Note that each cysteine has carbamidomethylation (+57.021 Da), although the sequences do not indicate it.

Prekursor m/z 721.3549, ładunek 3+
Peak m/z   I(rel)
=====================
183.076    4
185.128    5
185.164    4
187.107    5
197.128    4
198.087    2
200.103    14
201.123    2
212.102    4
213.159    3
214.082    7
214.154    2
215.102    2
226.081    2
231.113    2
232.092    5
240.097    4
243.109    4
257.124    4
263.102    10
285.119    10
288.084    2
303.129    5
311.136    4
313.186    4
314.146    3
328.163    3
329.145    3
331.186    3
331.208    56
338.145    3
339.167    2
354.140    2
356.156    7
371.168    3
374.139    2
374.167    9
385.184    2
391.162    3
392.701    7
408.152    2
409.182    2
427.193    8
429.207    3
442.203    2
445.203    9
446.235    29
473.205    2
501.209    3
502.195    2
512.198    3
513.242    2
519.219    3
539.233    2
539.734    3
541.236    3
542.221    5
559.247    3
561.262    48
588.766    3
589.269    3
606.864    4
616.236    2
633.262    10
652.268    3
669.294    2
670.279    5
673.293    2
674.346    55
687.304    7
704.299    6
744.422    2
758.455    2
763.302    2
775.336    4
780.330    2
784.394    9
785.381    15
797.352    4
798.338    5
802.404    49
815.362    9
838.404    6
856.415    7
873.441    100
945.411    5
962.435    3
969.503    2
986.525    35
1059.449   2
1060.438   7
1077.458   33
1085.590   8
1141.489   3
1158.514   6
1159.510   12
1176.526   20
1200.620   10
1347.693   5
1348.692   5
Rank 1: SGSAAANQQFDVIAQLDDGVR
Estimated confidence: secure
Other possibilities: none found
Elemental formula: C90H144N28O34
Calculated mass: 2161.0400 Da
Precursor mass error: +1.3 ppm
Explained intensity: 85%
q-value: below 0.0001
Measured neutral mass: 2161.043 Da
Order not fixed by the main ion series: S1-S3, G19-R21
Explained peaks: int. IA = 185.13 | int. VI-CO = 185.16 | int. DV-CO = 187.11 | int. AQ = 200.10 | int. VI = 213.16 | b3-H2O = 214.08 | int. DV = 215.10 | b3 = 232.09 | int. NQ = 243.11 | int. QQ = 257.12 | int. FD = 263.10 | b4-H2O = 285.12 | int. DDG = 288.08 | b4 = 303.13 | int. IAQ = 313.19 | int. ANQ = 314.15 | int. AAAN = 328.16 | y3 = 331.21 | b5-H2O = 356.16 | int. NQQ = 371.17 | b5 = 374.17 | int. AANQ = 385.18 | int. QFD = 391.16 | y7-H2O++ = 392.70 | b6-H2O = 427.19 | y4-NH3 = 429.21 | int. ANQQ = 442.20 | b6 = 445.20 | y4 = 446.24 | int. QQFD = 519.22 | b7-H2O = 541.24 | b7-NH3 = 542.22 | b7 = 559.25 | y5 = 561.26 | b8-H2O = 669.29 | b8-NH3 = 670.28 | y6 = 674.35 | b8 = 687.30 | y7-H2O = 784.39 | y7-NH3 = 785.38 | b9-H2O = 797.35 | b9-NH3 = 798.34 | y7 = 802.40 | b9 = 815.36 | y8-NH3 = 856.42 | y8 = 873.44 | b10-NH3 = 945.41 | b10 = 962.44 | y9-NH3 = 969.50 | y9 = 986.53 | b11-H2O = 1059.45 | b11-NH3 = 1060.44 | b11 = 1077.46 | y10 = 1085.59 | b12-H2O = 1158.51 | b12-NH3 = 1159.51 | b12 = 1176.53 | y11 = 1200.62 | y12 = 1347.69 | y12 isotope = 1348.69

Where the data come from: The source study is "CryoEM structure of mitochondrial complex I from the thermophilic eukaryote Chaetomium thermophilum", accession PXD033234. The sample was prepared from Thermochaetoides thermophila. Conditions of this sample: material: purified mitochondrial complex I. Proteins were subjected to digestion with trypsin. Instrument: Orbitrap Fusion Lumos, HCD.